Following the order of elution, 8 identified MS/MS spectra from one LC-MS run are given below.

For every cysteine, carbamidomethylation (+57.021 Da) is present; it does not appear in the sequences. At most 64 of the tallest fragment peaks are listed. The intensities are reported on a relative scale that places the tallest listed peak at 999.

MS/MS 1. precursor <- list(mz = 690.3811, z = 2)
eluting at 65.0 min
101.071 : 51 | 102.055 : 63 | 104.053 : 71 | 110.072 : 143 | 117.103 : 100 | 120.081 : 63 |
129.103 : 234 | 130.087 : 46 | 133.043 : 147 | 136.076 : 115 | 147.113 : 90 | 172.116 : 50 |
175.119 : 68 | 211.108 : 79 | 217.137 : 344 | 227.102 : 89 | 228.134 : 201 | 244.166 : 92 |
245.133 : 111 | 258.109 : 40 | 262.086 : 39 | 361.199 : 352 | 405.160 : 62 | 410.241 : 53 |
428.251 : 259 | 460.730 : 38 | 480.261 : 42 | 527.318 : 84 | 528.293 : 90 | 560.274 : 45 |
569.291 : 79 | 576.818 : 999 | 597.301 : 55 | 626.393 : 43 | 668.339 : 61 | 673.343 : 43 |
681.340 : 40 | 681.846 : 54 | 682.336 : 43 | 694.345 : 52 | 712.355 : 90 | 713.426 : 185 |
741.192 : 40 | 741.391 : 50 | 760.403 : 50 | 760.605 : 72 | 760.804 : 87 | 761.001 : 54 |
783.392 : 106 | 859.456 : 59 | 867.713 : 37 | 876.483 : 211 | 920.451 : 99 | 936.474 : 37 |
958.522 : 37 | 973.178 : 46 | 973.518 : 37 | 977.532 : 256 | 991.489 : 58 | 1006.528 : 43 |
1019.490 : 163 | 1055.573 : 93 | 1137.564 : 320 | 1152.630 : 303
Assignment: VQPPVADVDQLAK
How sure: strong, 90%
Formula: C61H102N16O20
Error: +1.5 ppm
Intensity explained: 31%
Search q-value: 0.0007
Matched peaks:
m/z 101.071: imm Q
m/z 129.103: y1-H2O
m/z 130.087: y1-NH3
m/z 147.113: y1
m/z 211.108: b2-NH3
m/z 228.134: b2
m/z 528.293: y10(2+)
m/z 576.818: y11(2+)
m/z 859.456: y8
m/z 958.522: y9
m/z 1055.573: y10
m/z 1152.630: y11

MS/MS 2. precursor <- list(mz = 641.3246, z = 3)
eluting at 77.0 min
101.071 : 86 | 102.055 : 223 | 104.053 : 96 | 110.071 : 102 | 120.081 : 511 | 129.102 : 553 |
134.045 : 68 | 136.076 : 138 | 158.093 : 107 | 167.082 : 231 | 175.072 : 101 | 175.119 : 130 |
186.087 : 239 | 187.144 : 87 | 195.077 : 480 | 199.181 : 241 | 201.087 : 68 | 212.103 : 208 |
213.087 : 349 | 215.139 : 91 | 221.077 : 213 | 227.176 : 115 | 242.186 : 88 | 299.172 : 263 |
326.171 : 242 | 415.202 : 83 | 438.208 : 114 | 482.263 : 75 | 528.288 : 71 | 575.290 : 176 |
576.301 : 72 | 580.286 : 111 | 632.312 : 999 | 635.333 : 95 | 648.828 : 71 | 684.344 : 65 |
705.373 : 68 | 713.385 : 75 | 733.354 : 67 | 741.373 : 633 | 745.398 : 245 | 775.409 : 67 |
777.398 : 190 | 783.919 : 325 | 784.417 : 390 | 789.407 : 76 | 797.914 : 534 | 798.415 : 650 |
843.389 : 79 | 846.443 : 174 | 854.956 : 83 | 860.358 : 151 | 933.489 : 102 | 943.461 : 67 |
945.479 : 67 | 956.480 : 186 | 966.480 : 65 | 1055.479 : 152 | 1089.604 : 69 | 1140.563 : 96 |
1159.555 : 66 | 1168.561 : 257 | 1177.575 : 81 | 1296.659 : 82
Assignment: PNPKVFFDMTIGGQSAGR
How sure: strong, 90%
Formula: C85H132N24O25S
Error: +0.2 ppm
Intensity explained: 29%
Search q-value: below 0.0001
Matched peaks:
m/z 101.071: imm Q
m/z 104.053: imm M
m/z 120.081: imm F
m/z 158.093: y1-NH3
m/z 175.119: y1
m/z 195.077: b2-NH3
m/z 212.103: b2
m/z 575.290: y6
m/z 580.286: b10-H2O(2+)
m/z 632.312: y7
m/z 745.398: y8
m/z 846.443: y9
m/z 945.479: b8
m/z 1159.555: b10-H2O
m/z 1177.575: b10

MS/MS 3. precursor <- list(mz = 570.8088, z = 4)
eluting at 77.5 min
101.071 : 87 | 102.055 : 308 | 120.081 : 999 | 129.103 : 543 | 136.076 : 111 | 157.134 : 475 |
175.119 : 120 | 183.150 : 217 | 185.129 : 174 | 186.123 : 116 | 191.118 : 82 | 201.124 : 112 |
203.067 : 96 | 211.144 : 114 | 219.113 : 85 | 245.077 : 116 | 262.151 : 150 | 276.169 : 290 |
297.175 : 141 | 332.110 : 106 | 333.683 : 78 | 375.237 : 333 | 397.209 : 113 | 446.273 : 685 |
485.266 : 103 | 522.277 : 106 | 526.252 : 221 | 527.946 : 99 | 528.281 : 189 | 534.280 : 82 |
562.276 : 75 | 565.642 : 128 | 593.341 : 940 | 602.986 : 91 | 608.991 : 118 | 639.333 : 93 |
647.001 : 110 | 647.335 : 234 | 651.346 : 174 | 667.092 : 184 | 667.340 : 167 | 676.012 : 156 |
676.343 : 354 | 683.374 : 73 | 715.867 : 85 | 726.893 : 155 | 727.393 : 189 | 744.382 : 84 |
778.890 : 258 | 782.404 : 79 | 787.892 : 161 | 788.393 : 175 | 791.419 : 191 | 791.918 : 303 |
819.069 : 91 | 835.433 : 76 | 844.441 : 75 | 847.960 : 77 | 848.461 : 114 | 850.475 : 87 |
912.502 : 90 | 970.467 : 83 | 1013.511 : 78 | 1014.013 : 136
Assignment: GKLEKLFDQQNEGSIFAISR
How sure: very strong, 99%
Formula: C101H162N28O32
Error: +6.6 ppm
Intensity explained: 42%
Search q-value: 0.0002
Matched peaks:
m/z 101.071: imm Q
m/z 102.055: imm E
m/z 120.081: imm F
m/z 175.119: y1
m/z 186.123: b2
m/z 262.151: y2
m/z 297.175: y5(2+)
m/z 375.237: y3
m/z 446.273: y4
m/z 593.341: y5
m/z 651.346: b11(2+)
m/z 715.867: b12(2+)
m/z 744.382: b13(2+)
m/z 778.890: b14-H2O(2+)
m/z 787.892: b14(2+)
m/z 788.393: b14(2+)+i
m/z 835.433: b15-H2O(2+)
m/z 844.441: b15(2+)
m/z 850.475: y8

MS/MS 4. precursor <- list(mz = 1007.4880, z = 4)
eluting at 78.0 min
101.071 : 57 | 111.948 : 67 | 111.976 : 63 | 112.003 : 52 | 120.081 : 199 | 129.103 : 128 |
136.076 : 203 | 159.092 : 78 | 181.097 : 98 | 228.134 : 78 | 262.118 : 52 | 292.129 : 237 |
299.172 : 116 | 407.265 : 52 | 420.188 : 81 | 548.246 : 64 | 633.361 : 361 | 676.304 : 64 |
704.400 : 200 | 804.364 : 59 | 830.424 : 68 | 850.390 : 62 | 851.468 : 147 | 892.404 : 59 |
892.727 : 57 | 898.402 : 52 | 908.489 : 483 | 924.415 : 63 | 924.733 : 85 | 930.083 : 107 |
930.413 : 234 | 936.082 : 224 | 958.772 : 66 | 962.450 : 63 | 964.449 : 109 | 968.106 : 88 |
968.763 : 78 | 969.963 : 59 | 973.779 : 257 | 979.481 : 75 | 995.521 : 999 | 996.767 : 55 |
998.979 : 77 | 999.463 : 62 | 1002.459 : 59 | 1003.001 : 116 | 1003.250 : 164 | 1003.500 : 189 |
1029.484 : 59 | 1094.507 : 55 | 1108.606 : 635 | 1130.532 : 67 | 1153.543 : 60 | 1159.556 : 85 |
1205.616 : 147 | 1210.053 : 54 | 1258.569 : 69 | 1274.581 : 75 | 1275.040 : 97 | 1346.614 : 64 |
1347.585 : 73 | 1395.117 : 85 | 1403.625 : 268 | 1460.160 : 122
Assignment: YQQQQQGGSQSQKGKQQEEENEGSNILSGFAPEFLK
How sure: strong, 90%
Formula: C171H264N50O63
Error: +5.9 ppm
Intensity explained: 61%
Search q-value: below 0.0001
Matched peaks:
m/z 101.071: imm Q
m/z 120.081: imm F
m/z 129.103: y1-H2O
m/z 136.076: imm Y
m/z 228.134: internal NI
m/z 292.129: b2
m/z 407.265: y3
m/z 420.188: b3
m/z 548.246: b4
m/z 633.361: y5
m/z 676.304: b5
m/z 704.400: y6
m/z 804.364: b6
m/z 851.468: y7
m/z 908.489: y8
m/z 936.082: b25(3+)
m/z 973.779: b26(3+)
m/z 995.521: y9
m/z 1108.606: y10
m/z 1210.053: b21(2+)
m/z 1274.581: b22(2+)
m/z 1395.117: b25-NH3(2+)
m/z 1403.625: b25(2+)
m/z 1460.160: b26(2+)

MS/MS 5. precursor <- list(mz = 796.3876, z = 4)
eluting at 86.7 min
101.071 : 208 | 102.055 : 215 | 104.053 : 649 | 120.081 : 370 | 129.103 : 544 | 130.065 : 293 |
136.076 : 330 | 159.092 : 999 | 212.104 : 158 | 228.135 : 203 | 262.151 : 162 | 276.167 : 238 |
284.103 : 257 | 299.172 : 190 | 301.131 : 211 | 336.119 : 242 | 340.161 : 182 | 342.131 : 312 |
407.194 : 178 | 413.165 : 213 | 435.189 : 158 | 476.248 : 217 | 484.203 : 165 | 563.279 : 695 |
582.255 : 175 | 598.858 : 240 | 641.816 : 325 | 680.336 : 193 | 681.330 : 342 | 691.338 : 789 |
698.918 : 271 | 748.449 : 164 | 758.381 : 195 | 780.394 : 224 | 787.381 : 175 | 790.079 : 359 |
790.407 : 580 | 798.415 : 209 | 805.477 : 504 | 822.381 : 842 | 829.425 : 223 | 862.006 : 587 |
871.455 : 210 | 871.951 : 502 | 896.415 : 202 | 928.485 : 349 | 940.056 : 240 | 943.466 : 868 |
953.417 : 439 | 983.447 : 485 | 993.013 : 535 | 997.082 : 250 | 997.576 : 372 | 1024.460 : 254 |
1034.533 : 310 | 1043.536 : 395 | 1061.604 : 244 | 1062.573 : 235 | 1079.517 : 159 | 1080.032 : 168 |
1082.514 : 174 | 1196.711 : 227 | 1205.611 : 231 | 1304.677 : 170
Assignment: YGDVFVVSGDLAQKPVAPEDAAMMQSAETR
How sure: strong, 90%
Formula: C137H216N36O47S2
Error: +4.8 ppm
Intensity explained: 37%
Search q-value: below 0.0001
Matched peaks:
m/z 101.071: imm Q
m/z 102.055: imm E
m/z 104.053: imm M
m/z 120.081: imm F
m/z 136.076: imm Y
m/z 276.167: y2
m/z 336.119: b3
m/z 342.131: internal PED
m/z 407.194: a4
m/z 413.165: internal APED
m/z 435.189: b4
m/z 476.248: y4
m/z 484.203: internal PEDAA
m/z 563.279: y5
m/z 582.255: b5
m/z 681.330: b6
m/z 691.338: y6
m/z 780.394: b7
m/z 822.381: y7
m/z 829.425: b16-H2O(2+)
m/z 953.417: y8
m/z 1024.460: y9
m/z 1080.032: b21(2+)

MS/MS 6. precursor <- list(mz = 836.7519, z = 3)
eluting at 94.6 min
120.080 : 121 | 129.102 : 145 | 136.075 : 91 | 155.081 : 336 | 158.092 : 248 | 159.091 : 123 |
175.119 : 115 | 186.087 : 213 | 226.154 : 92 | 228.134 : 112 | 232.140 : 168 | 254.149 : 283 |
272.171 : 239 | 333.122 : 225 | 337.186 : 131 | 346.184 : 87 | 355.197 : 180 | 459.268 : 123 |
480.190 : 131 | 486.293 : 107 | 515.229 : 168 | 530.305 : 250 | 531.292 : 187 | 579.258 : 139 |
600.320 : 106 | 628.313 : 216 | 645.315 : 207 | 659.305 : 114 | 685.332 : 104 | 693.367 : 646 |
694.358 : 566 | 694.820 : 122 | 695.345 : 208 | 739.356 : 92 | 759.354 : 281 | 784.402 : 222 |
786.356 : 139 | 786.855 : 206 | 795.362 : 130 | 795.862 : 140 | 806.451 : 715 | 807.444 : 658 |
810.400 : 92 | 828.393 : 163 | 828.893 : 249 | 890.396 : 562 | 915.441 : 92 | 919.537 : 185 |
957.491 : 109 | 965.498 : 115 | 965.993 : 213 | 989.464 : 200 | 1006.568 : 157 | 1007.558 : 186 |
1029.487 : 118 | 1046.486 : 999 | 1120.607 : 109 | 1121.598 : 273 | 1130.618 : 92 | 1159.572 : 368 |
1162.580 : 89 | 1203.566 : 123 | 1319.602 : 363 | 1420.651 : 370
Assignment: NAM[+15.9949]FVPHYNLNANSIIYALNGR
How sure: very strong, 99%
Formula: C112H170N32O32S
Error: -1.6 ppm
Intensity explained: 36%
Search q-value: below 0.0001
Matched peaks:
m/z 120.080: imm F
m/z 136.075: imm Y
m/z 158.092: a2
m/z 175.119: y1
m/z 186.087: b2
m/z 232.140: y2
m/z 333.122: b3
m/z 346.184: y3
m/z 459.268: y4
m/z 480.190: b4
m/z 530.305: y5
m/z 579.258: b5
m/z 659.305: b11(2+)
m/z 693.367: y6
m/z 694.820: b12(2+)
m/z 739.356: internal PHYNLN
m/z 786.356: b14-H2O(2+)
m/z 786.855: b14-NH3(2+)
m/z 795.362: b14(2+)
m/z 795.862: b14(2+)+i
m/z 806.451: y7
m/z 919.537: y8
m/z 965.498: y17(2+)
m/z 965.993: y17(2+)+i
m/z 1006.568: y9
m/z 1120.607: y10
m/z 1203.566: b10

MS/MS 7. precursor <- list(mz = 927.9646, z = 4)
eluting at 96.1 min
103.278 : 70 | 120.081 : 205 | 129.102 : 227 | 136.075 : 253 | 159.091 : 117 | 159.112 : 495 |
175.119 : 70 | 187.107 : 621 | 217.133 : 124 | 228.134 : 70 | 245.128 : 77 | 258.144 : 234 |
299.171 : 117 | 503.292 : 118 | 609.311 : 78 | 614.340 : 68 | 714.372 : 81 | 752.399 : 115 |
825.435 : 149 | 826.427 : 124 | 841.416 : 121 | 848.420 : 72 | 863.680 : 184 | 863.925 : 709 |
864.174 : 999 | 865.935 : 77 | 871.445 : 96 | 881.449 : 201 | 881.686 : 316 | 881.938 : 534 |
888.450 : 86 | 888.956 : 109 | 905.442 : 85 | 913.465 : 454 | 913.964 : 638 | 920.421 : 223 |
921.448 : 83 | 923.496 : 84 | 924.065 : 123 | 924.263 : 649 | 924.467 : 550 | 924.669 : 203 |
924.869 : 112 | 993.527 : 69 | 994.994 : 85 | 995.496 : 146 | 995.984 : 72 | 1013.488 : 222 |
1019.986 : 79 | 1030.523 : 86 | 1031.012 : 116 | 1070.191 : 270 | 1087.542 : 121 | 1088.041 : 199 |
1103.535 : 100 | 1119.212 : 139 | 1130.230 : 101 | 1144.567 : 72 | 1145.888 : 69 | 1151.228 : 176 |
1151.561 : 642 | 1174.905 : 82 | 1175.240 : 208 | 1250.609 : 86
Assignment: SVAPFGLCFNSNKINAYPSVDLVM[+15.9949]DKPNGPVWR
How sure: strong, 90%
Formula: C167H254N44O48S2
Error: +1.7 ppm
Intensity explained: 54%
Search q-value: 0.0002
Matched peaks:
m/z 120.081: imm F
m/z 136.075: imm Y
m/z 159.091: imm W
m/z 159.112: a2
m/z 175.119: y1
m/z 187.107: b2
m/z 258.144: b3
m/z 299.171: internal INA
m/z 609.311: y16(3+)
m/z 614.340: y5
m/z 714.372: y12(2+)
m/z 825.435: y7
m/z 863.680: y30(4+)
m/z 863.925: y30(4+)+i
m/z 864.174: y30(4+)+2i
m/z 913.465: y16(2+)
m/z 913.964: y16(2+)+i
m/z 994.994: y17(2+)
m/z 995.496: y17(2+)+i
m/z 1030.523: y18(2+)
m/z 1087.542: y19(2+)
m/z 1088.041: y19(2+)+i
m/z 1151.228: y30(3+)
m/z 1151.561: y30(3+)+i
m/z 1174.905: y31(3+)
m/z 1175.240: y31(3+)+i

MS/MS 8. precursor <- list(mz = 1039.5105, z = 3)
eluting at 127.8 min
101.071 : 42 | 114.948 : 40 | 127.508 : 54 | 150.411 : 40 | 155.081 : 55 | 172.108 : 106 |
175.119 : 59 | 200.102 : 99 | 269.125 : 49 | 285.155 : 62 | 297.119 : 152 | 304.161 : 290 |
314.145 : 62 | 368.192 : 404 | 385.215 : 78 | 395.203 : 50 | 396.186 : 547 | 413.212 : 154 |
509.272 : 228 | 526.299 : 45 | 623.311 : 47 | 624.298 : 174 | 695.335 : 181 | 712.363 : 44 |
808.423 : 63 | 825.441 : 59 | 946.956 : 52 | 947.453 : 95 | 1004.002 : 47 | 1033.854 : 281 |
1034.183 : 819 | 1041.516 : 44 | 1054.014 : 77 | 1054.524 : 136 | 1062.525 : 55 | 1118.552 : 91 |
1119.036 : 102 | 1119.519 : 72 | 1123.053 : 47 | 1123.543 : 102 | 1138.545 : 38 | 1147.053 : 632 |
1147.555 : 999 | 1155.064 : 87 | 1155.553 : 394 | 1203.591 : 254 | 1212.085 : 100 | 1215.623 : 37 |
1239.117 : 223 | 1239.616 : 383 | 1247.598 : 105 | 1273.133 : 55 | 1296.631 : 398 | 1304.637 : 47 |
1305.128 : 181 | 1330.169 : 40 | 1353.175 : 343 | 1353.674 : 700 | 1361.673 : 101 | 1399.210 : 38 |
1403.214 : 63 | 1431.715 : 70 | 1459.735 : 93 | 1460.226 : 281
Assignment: [-17.0265]-QAGGVLDAIGETIAEIAETTRVM[+15.9949]VSGEDER
How sure: strong, 90%
Formula: C129H214N36O51S
Error: +3.8 ppm
Intensity explained: 22%
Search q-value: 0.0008
Matched peaks:
m/z 101.071: imm Q
m/z 155.081: a2
m/z 175.119: y1
m/z 269.125: a4
m/z 297.119: b4
m/z 304.161: y2
m/z 368.192: a5
m/z 396.186: b5
m/z 509.272: b6
m/z 624.298: b7
m/z 695.335: b8
m/z 808.423: b9
m/z 1123.053: y21-CH4SO(2+)
m/z 1155.064: y21(2+)
m/z 1304.637: y24(2+)

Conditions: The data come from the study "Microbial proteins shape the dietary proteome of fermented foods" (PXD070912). Recorded for this sample: material: tempeh; extract: SDS lysate, S-Trap tryptic peptides. Proteins were cut into peptides with trypsin. Run on Orbitrap Exploris 480, fragmented with HCD.